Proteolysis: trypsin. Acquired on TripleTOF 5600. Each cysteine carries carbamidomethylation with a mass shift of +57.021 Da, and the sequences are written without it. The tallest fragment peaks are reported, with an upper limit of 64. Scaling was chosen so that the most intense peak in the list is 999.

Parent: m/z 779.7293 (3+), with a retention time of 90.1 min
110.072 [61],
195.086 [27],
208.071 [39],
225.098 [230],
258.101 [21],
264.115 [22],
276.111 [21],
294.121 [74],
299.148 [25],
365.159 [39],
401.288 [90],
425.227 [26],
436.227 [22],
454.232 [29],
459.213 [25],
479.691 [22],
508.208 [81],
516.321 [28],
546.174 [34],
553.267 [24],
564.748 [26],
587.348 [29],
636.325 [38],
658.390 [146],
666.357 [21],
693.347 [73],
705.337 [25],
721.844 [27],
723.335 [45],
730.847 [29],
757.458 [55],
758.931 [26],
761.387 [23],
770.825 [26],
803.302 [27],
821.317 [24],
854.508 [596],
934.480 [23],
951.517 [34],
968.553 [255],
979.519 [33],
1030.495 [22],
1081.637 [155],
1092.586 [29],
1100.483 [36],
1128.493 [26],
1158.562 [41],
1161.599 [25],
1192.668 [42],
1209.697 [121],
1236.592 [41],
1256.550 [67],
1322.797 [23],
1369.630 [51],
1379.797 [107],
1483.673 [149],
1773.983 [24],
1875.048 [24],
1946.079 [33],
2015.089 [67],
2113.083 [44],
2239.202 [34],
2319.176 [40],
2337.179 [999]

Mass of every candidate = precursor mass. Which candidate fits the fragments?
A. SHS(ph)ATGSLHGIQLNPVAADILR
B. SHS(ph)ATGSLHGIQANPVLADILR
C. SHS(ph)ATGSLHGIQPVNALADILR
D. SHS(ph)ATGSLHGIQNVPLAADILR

A fits best. The matched b and y ions number 25 for A, 19 for B, 19 for C and 20 for D.

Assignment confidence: 0.98
Interpreted peaks:
  110.072 H immonium
  195.086 internal HG
  225.098 b2
  294.121 b3-H3PO4
  365.159 b4-H3PO4
  401.288 y3
  454.232 internal PVAAD
  459.213 b10-H3PO4^2
  479.691 b9^2
  508.208 b10^2
  516.321 y4
  546.174 b5-H2O
  564.748 b11^2
  587.348 y5
  636.325 b13-H3PO4^2
  658.390 y6
  693.347 b14-H3PO4^2
  723.335 b8-H3PO4
  757.458 y7
  758.931 y14^2
  803.302 b8-H2O
  821.317 b8
  854.508 y8
  951.517 y9-NH3
  968.553 y9
  1030.495 b11-H3PO4
  1081.637 y10
  1100.483 a11
  1128.493 b11
  1158.562 b12-H3PO4
  1192.668 y11-NH3
  1209.697 y11
  1256.550 b12
  1322.797 y12
  1369.630 b13
  1379.797 y13
  1483.673 b14
  1773.983 y17
  1875.048 y18
  1946.079 y19
  2015.089 y20-H3PO4
  2113.083 y20
  2337.179 prec